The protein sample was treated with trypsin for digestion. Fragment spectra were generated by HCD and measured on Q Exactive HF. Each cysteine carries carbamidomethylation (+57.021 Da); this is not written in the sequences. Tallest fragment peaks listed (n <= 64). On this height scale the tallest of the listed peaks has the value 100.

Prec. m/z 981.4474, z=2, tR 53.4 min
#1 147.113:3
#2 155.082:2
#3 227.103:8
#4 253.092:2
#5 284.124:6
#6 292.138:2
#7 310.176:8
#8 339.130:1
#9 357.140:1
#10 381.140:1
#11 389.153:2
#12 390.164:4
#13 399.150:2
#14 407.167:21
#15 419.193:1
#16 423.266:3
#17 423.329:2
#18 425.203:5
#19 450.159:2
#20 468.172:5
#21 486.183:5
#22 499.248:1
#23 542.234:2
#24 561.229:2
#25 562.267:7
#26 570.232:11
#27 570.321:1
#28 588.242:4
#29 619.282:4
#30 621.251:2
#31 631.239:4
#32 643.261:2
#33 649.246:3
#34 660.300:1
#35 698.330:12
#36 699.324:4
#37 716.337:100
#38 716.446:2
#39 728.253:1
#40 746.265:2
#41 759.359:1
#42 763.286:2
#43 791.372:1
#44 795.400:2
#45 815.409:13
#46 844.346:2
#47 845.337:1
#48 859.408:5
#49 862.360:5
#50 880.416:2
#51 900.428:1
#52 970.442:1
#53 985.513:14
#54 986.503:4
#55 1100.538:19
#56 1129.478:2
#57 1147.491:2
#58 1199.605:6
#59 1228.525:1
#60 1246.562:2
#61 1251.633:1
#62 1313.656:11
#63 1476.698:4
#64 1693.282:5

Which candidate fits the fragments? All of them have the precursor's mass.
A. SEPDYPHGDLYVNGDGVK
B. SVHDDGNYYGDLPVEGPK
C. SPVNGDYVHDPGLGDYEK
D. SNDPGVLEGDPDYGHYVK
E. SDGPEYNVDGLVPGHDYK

E fits best. Series b and y, matched ions: 1 for A, 1 for B, 1 for C, 1 for D and 20 for E.

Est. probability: 0.99
Matched peaks: 147.11 y1, 155.08 internal-GP, 227.10 internal-PE, 253.09 internal-HD, 284.12 internal-GPE, 292.14 internal-PGH, 310.18 y2, 339.13 b4-H2O, 357.14 b4, 390.16 internal-PEY, 399.15 internal-DGPE, 407.17 internal-PGHD, 425.20 y3, 468.17 b5-H2O, 486.18 b5, 562.27 y4, 570.23 internal-PGHDY, 619.28 y5, 621.25 a6, 631.24 b6-H2O, 649.25 b6, 698.33 y6-H2O, 716.34 y6, 746.27 b7-NH3, 763.29 b7, 815.41 y7, 844.35 b8-H2O, 845.34 b8-NH3, 862.36 b8, 880.42 y16(2+), 985.51 y9, 1100.54 y10, 1129.48 b11-H2O, 1147.49 b11, 1199.61 y11, 1246.56 b12, 1313.66 y12, 1476.70 y13